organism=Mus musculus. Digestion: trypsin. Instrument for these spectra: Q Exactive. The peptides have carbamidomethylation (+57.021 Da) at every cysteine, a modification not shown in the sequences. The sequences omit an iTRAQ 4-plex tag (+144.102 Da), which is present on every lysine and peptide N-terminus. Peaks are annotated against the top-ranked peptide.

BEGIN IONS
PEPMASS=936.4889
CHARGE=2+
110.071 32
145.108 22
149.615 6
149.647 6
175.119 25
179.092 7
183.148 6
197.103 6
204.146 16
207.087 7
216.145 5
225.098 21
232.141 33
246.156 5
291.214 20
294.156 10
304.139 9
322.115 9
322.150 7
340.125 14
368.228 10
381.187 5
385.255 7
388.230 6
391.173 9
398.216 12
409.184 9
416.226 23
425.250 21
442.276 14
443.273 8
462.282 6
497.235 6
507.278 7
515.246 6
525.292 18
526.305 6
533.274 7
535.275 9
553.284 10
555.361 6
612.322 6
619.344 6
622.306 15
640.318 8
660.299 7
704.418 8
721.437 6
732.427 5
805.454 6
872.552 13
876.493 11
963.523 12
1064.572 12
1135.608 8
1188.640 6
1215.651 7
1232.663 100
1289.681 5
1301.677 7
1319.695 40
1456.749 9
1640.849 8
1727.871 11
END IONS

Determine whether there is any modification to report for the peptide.
No modification to report.

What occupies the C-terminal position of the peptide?
Arginine, written R.

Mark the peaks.
y(1) +R = 175.119, y(3) +PI = 385.255, y(4) +G = 442.276, y(5) +I = 555.361, y(7) +SY = 805.454, y(8) +A = 876.493, y(9) +S = 963.523, y(10) +T = 1064.572, y(11) +A = 1135.608, y(12) +P = 1232.663, y(13) +S = 1319.695, y(14) +H = 1456.749, y(16) +PS = 1640.849, b(1) +S = 232.141, b(3) +PS = 416.226, b(4) +H = 553.284, b(5) +S = 640.318, y(3)-17 = 368.228, y(4)-17 = 425.250, y(13)-18 = 1301.677, b(3)-18 = 398.216, b(4)-18 = 535.275, b(5)-18 = 622.306, a(1) = 204.146, a(3) = 388.230, a(4) = 525.292, a(5) = 612.322, int SH-28 = 197.103, int SH-18 = 207.087, int SH = 225.098, int PSH-18 = 304.139, int PSH = 322.150, int PSHS = 409.184, int PATSAS = 515.246, imm(H) = 110.071, tag ion = 145.108

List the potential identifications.
1. SPSHSPATSASYIGPIR | near certain, 99%

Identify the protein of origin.
Alpha-N-acetylgalactosaminide alpha-2,6-sialyltransferase 2 (St6galnac2, C0J8I2), residues 122 to 138.

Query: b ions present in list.
b1, b3, b4 and b5.